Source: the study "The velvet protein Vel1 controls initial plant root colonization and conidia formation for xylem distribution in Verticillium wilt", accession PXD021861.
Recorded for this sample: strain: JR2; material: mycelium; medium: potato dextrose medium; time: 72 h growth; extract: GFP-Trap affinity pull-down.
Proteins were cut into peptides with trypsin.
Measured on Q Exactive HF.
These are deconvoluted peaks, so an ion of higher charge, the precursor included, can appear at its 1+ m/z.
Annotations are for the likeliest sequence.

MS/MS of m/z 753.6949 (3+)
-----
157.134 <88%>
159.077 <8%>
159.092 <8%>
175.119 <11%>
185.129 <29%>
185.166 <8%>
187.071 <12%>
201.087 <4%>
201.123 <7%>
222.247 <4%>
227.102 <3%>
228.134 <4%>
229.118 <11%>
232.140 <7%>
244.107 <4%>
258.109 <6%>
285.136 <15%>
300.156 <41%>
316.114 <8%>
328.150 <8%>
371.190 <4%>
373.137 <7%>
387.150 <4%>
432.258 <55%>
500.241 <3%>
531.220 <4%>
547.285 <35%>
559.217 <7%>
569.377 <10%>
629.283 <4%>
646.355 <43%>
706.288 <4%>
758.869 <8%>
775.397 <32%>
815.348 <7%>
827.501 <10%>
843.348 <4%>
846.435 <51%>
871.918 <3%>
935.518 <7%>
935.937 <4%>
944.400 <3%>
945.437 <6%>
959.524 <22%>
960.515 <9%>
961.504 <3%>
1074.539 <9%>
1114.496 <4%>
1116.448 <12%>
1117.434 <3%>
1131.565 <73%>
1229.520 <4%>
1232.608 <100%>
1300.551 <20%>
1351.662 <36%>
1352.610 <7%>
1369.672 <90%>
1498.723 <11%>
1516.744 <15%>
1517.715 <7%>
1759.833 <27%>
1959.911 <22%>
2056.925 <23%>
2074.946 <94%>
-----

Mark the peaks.
175.12,y1+
232.14,y2+
432.26,y4+
547.29,y5+
646.36,y6+
775.40,y7+
846.44,y8+
959.52,y9+
1074.54,y10+
1131.57,y11+
1232.61,y12+
1369.67,y13+
1516.74,y14+
758.87,y14++
1759.83,y16+
1959.91,y18+
2074.95,y19+
185.13,b2+
300.16,b3+
371.19,b4+
500.24,b5+
1300.55,b12+
1351.66,y13-H2O+
1498.72,y14-H2O+
871.92,y16-NH3++
935.94,y17-H2O++
2056.93,y19-H2O+
157.13,a2+
159.08,int TG
187.07,int DA
201.09,int AE
201.12,int SL
229.12,int ID
244.11,int GW
258.11,int AEG
285.14,int FH
316.11,int DAE
373.14,int DAEG
159.09,W immonium

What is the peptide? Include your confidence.
AIDAEGWFHTGDIAEVDSLGR (99%)